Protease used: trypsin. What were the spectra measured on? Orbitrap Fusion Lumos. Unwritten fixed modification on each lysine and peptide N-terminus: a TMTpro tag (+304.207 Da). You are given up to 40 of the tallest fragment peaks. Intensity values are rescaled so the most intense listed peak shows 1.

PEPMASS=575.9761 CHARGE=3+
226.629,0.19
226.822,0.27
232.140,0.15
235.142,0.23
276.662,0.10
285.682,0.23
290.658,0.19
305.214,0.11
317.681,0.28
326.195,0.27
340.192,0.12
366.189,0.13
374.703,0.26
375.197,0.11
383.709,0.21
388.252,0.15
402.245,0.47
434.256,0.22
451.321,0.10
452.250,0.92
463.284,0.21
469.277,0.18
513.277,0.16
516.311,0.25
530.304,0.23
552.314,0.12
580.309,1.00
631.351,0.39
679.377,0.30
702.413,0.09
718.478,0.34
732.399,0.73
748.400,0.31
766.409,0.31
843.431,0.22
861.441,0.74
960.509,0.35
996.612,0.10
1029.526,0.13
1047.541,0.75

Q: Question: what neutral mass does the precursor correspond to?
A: 1724.906 Da. Working: subtract the proton mass 1.00728 from the m/z, then multiply by 3.

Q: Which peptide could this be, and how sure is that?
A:
#1 M[Oxidation]QVSVETTQGLGR 99%

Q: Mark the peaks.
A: b2 (580.309), b1 (452.250), y10 (1047.541), y8 (861.441), y7 (732.399), y4 (402.245), y6 (631.351), y9 (960.509), b4 (766.409), b4-H2O (748.400), b3 (679.377), b2-CH4SO (516.311), y5 (530.304), y8-H2O (843.431), y5-NH3 (513.277), y2 (232.140), y10-H2O (1029.526), a2 (552.314), whole tag (305.214), b4-CH4SO (702.413)